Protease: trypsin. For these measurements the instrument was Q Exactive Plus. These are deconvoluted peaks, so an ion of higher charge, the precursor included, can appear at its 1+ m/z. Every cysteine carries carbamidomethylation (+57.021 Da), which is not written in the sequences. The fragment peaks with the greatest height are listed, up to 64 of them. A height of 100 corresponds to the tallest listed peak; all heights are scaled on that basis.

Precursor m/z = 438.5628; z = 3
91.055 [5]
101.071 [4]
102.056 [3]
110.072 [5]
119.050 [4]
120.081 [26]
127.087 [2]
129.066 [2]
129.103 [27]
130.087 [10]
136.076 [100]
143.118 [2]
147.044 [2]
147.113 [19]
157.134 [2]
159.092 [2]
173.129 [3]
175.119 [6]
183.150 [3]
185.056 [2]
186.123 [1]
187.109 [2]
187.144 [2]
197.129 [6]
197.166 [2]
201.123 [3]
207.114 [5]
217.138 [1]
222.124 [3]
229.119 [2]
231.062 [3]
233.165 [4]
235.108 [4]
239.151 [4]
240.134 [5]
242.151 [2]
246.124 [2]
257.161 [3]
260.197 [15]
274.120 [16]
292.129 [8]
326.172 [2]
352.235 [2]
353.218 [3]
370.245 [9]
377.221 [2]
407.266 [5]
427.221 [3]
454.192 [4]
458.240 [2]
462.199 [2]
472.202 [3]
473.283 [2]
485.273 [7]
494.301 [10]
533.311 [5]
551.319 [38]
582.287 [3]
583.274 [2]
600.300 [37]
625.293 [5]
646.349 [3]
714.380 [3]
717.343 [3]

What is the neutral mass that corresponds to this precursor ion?
1312.667 Da, calculated as (m/z − 1.00728) × 3.

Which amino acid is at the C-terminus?
Lysine, K.

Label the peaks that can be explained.
Imm-Q (101.071), Imm-F (120.081), y1-H2O (129.103), y1-NH3 (130.087), Imm-Y (136.076), y1 (147.113), internal ID-CO (201.123), internal SF-CO (207.114), internal ID (229.119), internal DD (231.062), internal SF (235.108), b2-H2O (239.151), b2-NH3 (240.134), internal QI (242.151), b2 (257.161), y2 (260.197), internal GSF-H2O (274.120), internal GSF (292.129), b3-H2O (352.235), b3-NH3 (353.218), b3 (370.245), y3 (407.266), internal QIDD (472.202), b4 (485.273), y4 (494.301), y5-H2O (533.311), y5 (551.319), b5-H2O (582.287), b5-NH3 (583.274), b5 (600.300), y6 (714.380)

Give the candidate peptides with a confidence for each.
KQIDDYGSFIK - 0.99

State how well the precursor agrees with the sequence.
Theoretical m/z 438.5627; mass error +0.2 ppm.

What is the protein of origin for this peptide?
Aspartate--tRNA ligase (aspS, A0A7H8UFR6), residues 332 to 342.

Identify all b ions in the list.
b2, b3, b4 and b5.